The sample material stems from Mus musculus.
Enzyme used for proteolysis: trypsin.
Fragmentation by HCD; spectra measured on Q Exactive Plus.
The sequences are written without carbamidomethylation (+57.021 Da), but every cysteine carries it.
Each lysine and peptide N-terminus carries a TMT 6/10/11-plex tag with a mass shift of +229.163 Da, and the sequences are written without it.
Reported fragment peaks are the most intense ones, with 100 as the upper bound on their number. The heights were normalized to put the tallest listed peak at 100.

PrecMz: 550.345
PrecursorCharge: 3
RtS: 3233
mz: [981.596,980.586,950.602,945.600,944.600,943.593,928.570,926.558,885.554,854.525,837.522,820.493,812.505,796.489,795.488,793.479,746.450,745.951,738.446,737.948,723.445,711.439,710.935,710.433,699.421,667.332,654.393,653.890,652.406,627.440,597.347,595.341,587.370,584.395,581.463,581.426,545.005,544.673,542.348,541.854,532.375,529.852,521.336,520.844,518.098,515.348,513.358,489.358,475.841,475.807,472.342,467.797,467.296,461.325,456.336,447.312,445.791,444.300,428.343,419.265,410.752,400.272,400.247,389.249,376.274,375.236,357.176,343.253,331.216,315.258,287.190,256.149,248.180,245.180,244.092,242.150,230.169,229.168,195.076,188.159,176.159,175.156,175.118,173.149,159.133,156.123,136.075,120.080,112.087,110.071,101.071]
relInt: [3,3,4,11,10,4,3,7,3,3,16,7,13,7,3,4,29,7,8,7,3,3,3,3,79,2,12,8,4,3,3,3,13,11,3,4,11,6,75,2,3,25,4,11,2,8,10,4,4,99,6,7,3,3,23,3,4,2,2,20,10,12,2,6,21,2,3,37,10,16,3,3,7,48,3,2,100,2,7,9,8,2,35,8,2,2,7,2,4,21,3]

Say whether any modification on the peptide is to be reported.
None to report.

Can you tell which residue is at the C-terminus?
Arginine (R).

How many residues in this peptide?
10 residues long.

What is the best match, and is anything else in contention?
LLQDLPAHKR, confident, 99%

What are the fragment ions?
  101.071 Imm-Q
  110.071 Imm-H
  112.087 Imm-R-17
  175.118 y1
  230.169 tag ion
  242.150 internal LQ
  244.092 internal QD
  315.258 a1
  343.253 b1
  357.176 internal LQD
  410.752 y5-17(2+)
  419.265 y5(2+)
  428.343 a2
  456.336 b2
  467.296 y6-17(2+)
  475.807 y6(2+)
  515.348 y2-17
  532.375 y2
  544.673 parent-17(3+)
  545.005 parent-17(3+) 13C
  584.395 b3
  597.347 y8(2+)
  652.406 y3-17
  653.890 y9(2+)
  654.393 y9(2+) 13C
  699.421 b4
  723.445 y4-17
  812.505 b5
  820.493 y5-17
  837.522 y5
  950.602 y6
  980.586 b7
  981.596 b7 13C

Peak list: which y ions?
y1, y2, y5, y6, y8 and y9.

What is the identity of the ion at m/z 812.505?
At m/z 812.505: b5, corresponding to the first 5 residues (LLQDL), charge 1+.